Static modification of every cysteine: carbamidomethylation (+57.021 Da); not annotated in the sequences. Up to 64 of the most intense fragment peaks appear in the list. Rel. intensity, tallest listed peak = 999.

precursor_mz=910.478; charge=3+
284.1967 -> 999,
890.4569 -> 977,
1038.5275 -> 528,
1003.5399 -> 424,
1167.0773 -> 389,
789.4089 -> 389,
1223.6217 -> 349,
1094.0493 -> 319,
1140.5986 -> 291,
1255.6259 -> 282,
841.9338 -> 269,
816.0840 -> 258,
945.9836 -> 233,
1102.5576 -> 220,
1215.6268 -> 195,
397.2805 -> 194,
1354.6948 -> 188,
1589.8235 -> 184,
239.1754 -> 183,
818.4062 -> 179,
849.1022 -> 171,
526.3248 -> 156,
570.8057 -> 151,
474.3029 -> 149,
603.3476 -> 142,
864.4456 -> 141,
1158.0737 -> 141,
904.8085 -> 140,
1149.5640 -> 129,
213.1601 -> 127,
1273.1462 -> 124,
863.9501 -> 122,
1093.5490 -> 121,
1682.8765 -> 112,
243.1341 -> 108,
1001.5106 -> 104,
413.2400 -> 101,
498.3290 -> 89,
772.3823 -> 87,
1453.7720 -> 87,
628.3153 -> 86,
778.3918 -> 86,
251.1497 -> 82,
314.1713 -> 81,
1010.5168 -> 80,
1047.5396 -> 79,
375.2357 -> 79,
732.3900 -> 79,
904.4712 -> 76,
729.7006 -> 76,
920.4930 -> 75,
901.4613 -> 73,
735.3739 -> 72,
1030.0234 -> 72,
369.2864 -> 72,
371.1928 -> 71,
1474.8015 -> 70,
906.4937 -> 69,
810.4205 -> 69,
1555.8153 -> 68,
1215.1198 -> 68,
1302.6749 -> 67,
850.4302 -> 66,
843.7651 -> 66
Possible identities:
#1 ALVLEQGQAHGATVVDHLTGEEVTVR (prob. 99%)
Intensity explained: 86%
Cleavages seen: 18 of 25
Observed mass: 2728.412 Da
Fragment ions: 375.2357 (y3), 474.3029 (y4), 603.3476 (y5), 732.3900 (y6), 789.4089 (y7), 890.4569 (y8), 1003.5399 (y9), 1140.5986 (y10), 570.8057 (y10 2+), 1255.6259 (y11), 628.3153 (y11 2+), 1354.6948 (y12), 1453.7720 (y13), 1682.8765 (y16), 841.9338 (y16 2+), 945.9836 (y18 2+), 1038.5275 (y20 2+), 1102.5576 (y21 2+), 1167.0773 (y22 2+), 1223.6217 (y23 2+), 816.0840 (y23 3+), 1273.1462 (y24 2+), 849.1022 (y24 3+), 284.1967 (b3), 397.2805 (b4), 526.3248 (b5), 1474.8015 (b15), 1589.8235 (b16), 863.9501 (b17 2+), 920.4930 (b18 2+), 772.3823 (y7-NH3), 901.4613 (y17-H2O 2+), 1001.5106 (y19-NH3 2+), 1030.0234 (y20-NH3 2+), 1093.5490 (y21-H2O 2+), 1094.0493 (y21-NH3 2+), 1158.0737 (y22-H2O 2+), 1215.1198 (y23-NH3 2+), 369.2864 (a4), 498.3290 (a5), 904.4712 (precursor-H2O 3+), 904.8085 (precursor-NH3 3+), 213.1601 (internal-LV), 243.1341 (internal-LE), 251.1497 (internal-HL), 314.1713 (internal-VVD), 371.1928 (internal-LEQ), 864.4456 (b17 2+ M+1)

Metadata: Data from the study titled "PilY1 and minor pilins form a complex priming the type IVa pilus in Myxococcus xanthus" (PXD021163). Sample from Myxococcus xanthus DK 1622. Experimental condition: strain: DK1622 derivative. Protein cleavage by trypsin. MS/MS acquired on Q Exactive.